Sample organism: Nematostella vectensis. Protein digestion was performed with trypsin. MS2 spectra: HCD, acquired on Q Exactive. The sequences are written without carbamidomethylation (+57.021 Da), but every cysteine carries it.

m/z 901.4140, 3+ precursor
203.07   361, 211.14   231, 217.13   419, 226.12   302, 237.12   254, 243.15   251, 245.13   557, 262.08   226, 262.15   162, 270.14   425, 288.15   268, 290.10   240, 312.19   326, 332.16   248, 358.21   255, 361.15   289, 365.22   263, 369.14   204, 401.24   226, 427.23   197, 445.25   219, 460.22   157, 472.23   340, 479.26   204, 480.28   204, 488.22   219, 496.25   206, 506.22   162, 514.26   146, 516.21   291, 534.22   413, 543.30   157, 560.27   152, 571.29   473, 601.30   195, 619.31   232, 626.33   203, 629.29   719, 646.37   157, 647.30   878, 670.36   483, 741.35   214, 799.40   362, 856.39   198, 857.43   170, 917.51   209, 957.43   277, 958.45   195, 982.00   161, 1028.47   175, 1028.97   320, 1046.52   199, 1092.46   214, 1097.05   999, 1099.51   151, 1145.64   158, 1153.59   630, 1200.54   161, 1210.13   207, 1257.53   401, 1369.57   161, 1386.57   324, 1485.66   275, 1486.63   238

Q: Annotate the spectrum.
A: y2 +AF 237.12, y3 +K 365.22, y4 +N 479.26, y5 +F 626.33, y6 +D 741.35, y7 +D 856.39, y8 +T 957.43, y10 +NE 1200.54, y11 +G 1257.53, y12 +E 1386.57, y13 +V 1485.66, y18++ 1028.47, b2 +SD 203.07, b3 +S 290.10, b5 +PF 534.22, b6 +L 647.30, b8 +PI 857.43, y12-NH3 1369.57, b4-H2O 369.14, b5-H2O 516.21, b6-H2O 629.29, a5 506.22, a6 619.31, PIT internal 312.19, SPF internal 332.16, PFL internal 358.21, TCV internal 361.15, SPFL internal 445.25, TCVV internal 460.22, CVVE internal 488.22, PITCV internal 571.29, PITCVV internal 670.36, y18++ isotope 1028.97

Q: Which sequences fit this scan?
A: SDSPFLPITCVVEGNETDDFNKAF
Assignment confidence: 99%
Other possibilities: -

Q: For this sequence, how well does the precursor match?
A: We calculate m/z 901.4145, so the error is -0.6 ppm.

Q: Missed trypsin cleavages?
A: No cut occurred after K22, so the count is 1.